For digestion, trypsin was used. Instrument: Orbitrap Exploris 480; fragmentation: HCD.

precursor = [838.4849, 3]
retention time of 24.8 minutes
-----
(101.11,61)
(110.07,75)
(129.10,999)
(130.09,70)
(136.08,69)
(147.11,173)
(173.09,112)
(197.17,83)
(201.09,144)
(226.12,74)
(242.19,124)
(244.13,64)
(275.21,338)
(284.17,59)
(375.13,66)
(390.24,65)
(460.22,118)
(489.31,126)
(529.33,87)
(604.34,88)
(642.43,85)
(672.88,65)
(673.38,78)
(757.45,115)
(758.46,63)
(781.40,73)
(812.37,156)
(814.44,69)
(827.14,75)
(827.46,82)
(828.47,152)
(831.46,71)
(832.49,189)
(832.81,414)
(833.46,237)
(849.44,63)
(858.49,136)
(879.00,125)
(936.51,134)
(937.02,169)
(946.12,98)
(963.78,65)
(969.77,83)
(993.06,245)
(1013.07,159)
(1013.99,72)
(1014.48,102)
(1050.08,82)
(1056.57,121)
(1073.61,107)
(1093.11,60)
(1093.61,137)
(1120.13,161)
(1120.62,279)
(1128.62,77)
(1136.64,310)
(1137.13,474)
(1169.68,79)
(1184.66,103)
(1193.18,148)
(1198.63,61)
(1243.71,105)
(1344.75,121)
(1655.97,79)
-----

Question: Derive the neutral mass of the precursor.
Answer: From (m/z − 1.00728) × 3 we get 2512.433 Da.

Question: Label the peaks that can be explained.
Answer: 147.11 is y1 +K; 275.21 is y2 +K; 390.24 is y3 +D; 489.31 is y4 +V; 604.34 is y5 +D; 831.46 is y7 +QV; 1073.61 is y9 +NK; 1243.71 is y11 +GL; 1344.75 is y12 +T; 672.88 is y12++; 1655.97 is y15 +PTI; 828.47 is y15++; 879.00 is y16++ +T; 936.51 is y17++ +D; 993.06 is y18++ +L; 1093.11 is y20++ +SL; 1136.64 is y21++ +S; 1193.18 is y22++ +L; 242.19 is b2 +KL; 529.33 is b5 +SSL; 642.43 is b6 +L; 757.45 is b7 +D; 858.49 is b8 +T; 1169.68 is b11 +PTI; 1013.07 is b19++; 1120.13 is b21++ +VD; 129.10 is y1-H2O; 130.09 is y1-NH3; 814.44 is y7-NH3; 1056.57 is y9-NH3; 1184.66 is y22-NH3++; 833.46 is b16-NH3++; 101.11 is a1; 832.49 is prec-H2O+++; 832.81 is prec-NH3+++; 244.13 is internal-DK; 673.38 is y12++ iso1; 937.02 is y17++ iso1; 1093.61 is y20++ iso1; 1120.62 is b21++ iso1

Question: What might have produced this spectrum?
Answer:
1. KLSSLLDTPTITGLNKQVDVDKK (very high, 99%)

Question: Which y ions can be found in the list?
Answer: y1, y2, y3, y4, y5, y7, y9, y11, y12, y15, y16, y17, y18, y20, y21 and y22.

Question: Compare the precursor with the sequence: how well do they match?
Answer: A theoretical m/z of 838.4777 puts the error at +8.6 ppm.

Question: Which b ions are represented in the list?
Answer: b2, b5, b6, b7, b8, b11, b19 and b21.